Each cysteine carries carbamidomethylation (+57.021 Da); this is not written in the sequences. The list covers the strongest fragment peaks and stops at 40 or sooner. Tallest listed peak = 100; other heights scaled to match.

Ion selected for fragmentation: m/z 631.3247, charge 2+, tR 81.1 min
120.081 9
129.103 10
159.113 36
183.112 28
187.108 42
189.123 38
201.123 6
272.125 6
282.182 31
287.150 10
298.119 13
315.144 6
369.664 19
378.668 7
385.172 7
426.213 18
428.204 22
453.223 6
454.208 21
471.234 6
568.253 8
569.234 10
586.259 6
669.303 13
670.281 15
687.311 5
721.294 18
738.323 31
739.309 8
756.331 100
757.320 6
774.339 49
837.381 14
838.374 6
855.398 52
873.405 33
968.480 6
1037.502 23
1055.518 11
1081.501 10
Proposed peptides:
  QWGVDTSVLSVA - 99%
Molecular formula: C56H88N14O19
Intensity explained: 69%
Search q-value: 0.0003
Source protein: glucokinase (SMACR_01265, A0A8S8ZXR2)
Protein positions: 555-566
Observed mass: 1260.635 Da
Cleavage: one end was not made by the enzyme
Residues whose order the peaks leave open: Q1-W2, G3-V4, L9-S10, V11-A12
Annotated peaks:
120.081 9 unassigned
129.103 10 unassigned
159.113 36 int. SV-CO
183.112 28 int. LS-H2O
187.108 42 int. SV
189.123 38 y2
201.123 6 int. LS
272.125 6 int. GVD
282.182 31 unassigned
287.150 10 a2
298.119 13 b2-NH3
315.144 6 b2
369.664 19 unassigned
378.668 7 unassigned
385.172 7 unassigned
426.213 18 unassigned
428.204 22 unassigned
453.223 6 b4-H2O
454.208 21 b4-NH3
471.234 6 b4
568.253 8 b5-H2O
569.234 10 b5-NH3
586.259 6 b5
669.303 13 b6-H2O
670.281 15 b6-NH3
687.311 5 b6
721.294 18 unassigned
738.323 31 unassigned
739.309 8 unassigned
756.331 100 b7-H2O
757.320 6 b7-NH3
774.339 49 b7
837.381 14 unassigned
838.374 6 unassigned
855.398 52 b8-H2O
873.405 33 b8
968.480 6 b9-H2O
1037.502 23 unassigned
1055.518 11 b10-H2O
1081.501 10 unassigned

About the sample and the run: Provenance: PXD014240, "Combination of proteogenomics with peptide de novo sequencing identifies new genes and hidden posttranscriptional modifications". Taxon: Sordaria macrospora. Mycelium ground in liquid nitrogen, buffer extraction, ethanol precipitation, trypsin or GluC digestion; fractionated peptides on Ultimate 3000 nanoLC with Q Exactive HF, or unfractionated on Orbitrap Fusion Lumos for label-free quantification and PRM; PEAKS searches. Sample details: strain: R19027 (wild type); genotype: wild type; genome: PRJNA391581; material: mycelium; time: 7 days; medium: BMM liquid medium; method: trypsin digestion, pH 8. The sample was digested using trypsin.